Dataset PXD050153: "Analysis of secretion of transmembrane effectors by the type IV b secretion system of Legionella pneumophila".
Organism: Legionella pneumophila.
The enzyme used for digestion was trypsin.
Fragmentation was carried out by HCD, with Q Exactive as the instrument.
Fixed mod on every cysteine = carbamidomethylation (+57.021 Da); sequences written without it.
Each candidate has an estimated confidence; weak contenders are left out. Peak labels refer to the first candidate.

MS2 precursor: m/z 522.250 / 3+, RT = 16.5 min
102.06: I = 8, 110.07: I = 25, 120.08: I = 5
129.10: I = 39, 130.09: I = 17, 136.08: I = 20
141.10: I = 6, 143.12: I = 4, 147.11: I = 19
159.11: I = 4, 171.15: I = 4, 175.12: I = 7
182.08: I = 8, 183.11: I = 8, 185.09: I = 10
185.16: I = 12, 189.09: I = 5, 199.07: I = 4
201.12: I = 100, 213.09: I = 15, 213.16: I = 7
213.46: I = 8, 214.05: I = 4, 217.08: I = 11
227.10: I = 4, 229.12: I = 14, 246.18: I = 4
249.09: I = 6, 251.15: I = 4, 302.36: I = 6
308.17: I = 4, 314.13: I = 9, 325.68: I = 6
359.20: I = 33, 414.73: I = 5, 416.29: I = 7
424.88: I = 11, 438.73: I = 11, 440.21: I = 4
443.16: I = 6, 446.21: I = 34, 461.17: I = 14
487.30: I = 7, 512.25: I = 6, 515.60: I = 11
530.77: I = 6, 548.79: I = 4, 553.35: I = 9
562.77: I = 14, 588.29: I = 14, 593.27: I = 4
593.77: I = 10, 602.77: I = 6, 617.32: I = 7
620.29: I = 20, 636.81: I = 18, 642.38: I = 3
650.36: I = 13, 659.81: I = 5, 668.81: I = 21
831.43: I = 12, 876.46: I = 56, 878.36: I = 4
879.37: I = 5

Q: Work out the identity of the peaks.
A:
y1 +R: 175.12
y3 +PS: 359.20
y4 +K: 487.30
y5 +Y: 650.36
y5 2+: 325.68
y7 +PQ[Deamidated]: 876.46
y7 2+: 438.73
y8 2+ +M[Oxidation]: 512.25
y9 2+ +T: 562.77
y10 2+ +D: 620.29
y11 2+ +P: 668.81
y11 3+: 446.21
b2 +DL: 229.12
y9-CH4SO 2+: 530.77
y10-CH4SO 2+: 588.29
y11-CH4SO 2+: 636.81
y11-H2O 2+: 659.81
a2: 201.12
internal PS: 185.09
internal DT-CO: 189.09
internal DT-H2O: 199.07
internal PD: 213.09
internal DT: 217.08
internal PQ[Deamidated]: 227.10
internal TM[Oxidation]: 249.09
internal PDT: 314.13
internal PDTM[Oxidation]: 461.17
immonium Y: 136.08

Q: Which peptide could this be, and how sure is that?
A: DLPDTM[Oxidation]PQ[Deamidated]YKPSR [0.98]